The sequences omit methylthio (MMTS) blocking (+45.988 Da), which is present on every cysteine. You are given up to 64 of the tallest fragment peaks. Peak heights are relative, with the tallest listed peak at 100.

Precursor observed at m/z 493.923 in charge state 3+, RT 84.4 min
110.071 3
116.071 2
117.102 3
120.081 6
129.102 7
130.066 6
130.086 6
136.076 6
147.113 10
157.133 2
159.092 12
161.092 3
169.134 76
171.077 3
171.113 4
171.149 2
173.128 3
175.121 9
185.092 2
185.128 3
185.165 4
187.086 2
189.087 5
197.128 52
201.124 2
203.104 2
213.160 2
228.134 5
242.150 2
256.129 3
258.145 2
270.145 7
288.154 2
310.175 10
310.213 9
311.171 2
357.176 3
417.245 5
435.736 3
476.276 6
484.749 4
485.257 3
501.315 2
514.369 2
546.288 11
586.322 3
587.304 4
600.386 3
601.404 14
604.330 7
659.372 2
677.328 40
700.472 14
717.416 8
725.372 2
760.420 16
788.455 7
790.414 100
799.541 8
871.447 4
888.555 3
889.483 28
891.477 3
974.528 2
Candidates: {"TTATMWALQSIEK": "highly likely"}
Elemental formula: C65H106N16O21S | Calculated mass: 1478.7439 Da | Intensity explained: 15% | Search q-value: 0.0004 | Order not fixed by the main ion series: A3-M5, S10-E12
Annotation: 129.102 y1-H2O; 130.066 y2-NH3^2; 130.086 y1-NH3; 147.113 y1; 159.092 W immonium; 185.092 b2-H2O; 203.104 b2; 256.129 b3-H2O; 258.145 y2-H2O; 357.176 b4-H2O; 476.276 y4; 586.322 y5-H2O; 587.304 y5-NH3; 604.330 y5; 717.416 y6; 788.455 y7; 974.528 y8

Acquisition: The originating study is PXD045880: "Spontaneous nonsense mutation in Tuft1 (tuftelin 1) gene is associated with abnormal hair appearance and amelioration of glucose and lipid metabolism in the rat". Sample origin: Rattus norvegicus. Experimental condition: strain: BXH6 recombinant inbred; material: liver; genotype: Tuft1 nonsense mutant. Proteins were proteolysed with trypsin. Instrument = Orbitrap Exploris 480; fragmentation = HCD.